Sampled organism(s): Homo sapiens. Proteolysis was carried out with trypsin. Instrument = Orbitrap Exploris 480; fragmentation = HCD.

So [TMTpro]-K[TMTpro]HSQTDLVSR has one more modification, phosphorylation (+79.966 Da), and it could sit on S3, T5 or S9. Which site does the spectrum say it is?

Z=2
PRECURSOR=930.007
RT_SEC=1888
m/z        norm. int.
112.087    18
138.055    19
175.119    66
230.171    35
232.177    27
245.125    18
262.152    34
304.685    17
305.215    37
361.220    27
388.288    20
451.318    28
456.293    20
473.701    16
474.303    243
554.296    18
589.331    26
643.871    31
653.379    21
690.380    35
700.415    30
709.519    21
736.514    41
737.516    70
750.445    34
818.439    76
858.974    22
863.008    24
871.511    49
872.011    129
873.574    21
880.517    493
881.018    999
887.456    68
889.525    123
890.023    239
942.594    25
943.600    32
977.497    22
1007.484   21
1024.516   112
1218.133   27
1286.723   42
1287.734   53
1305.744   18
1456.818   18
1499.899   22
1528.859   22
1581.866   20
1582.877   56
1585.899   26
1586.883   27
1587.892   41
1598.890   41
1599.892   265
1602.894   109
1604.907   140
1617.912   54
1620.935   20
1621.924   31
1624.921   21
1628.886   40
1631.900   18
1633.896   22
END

Judged by y6 at 690.380 and y7 at 818.439, the fit is to S3 and not to T5. With the modification on S3 there is a fit to y4 at 474.303, y6 at 690.380 and y7 at 818.439; with it on S9 there is not. The site is S3, and the peptide is written [TMTpro]-K[TMTpro]HS[Phospho]QTDLVSR.

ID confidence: 0.99
Peak identities: 112.09 R-NH3 immonium, 175.12 y1, 245.13 y2-NH3, 262.15 y2, 305.22 tag ion, 361.22 y3, 456.29 y4-H2O, 474.30 y4, 589.33 y5, 690.38 y6, 709.52 a1, 737.52 b1, 750.45 b8-H3PO4²⁺, 818.44 y7, 881.02 precursor-H3PO4²⁺, 887.46 y8-H3PO4, 943.60 b3-H3PO4, 1024.52 y9-H3PO4, 1287.73 b6-H3PO4